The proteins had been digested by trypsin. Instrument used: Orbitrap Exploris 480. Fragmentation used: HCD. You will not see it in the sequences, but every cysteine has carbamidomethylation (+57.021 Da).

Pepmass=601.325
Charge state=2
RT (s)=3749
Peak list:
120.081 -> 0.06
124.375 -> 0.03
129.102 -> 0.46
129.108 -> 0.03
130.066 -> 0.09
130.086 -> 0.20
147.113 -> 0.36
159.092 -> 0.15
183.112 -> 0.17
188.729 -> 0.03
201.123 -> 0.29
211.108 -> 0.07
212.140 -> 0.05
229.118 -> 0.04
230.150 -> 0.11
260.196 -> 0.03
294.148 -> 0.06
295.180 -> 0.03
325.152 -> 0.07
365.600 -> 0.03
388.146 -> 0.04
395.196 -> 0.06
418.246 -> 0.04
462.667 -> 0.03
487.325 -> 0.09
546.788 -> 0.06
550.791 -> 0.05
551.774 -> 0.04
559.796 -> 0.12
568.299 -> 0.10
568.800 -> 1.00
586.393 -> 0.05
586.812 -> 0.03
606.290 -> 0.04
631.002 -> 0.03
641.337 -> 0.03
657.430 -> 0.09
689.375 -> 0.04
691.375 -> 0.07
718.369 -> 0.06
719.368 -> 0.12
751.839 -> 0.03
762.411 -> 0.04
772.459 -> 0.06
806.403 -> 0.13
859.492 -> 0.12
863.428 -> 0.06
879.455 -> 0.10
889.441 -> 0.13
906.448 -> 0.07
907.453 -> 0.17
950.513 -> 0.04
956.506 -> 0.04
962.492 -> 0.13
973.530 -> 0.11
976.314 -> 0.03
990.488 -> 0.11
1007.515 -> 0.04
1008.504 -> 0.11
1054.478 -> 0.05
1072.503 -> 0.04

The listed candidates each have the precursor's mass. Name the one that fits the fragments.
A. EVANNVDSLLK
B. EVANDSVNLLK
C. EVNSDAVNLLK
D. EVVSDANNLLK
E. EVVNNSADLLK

Answer: C
b and y ions with a match: 4 for A, 6 for B, 9 for C, 5 for D and 4 for E.

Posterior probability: 0.99
Fragment matches: 147.11 [y1], 260.20 [y2], 487.33 [y4], 586.39 [y5], 657.43 [y6], 772.46 [y7], 859.49 [y8], 973.53 [y9], 229.12 [b2], 129.10 [y1-H2O], 130.09 [y1-NH3], 956.51 [y9-NH3], 211.11 [b2-H2O], 325.15 [b3-H2O], 201.12 [a2], 388.15 [NSDA internal]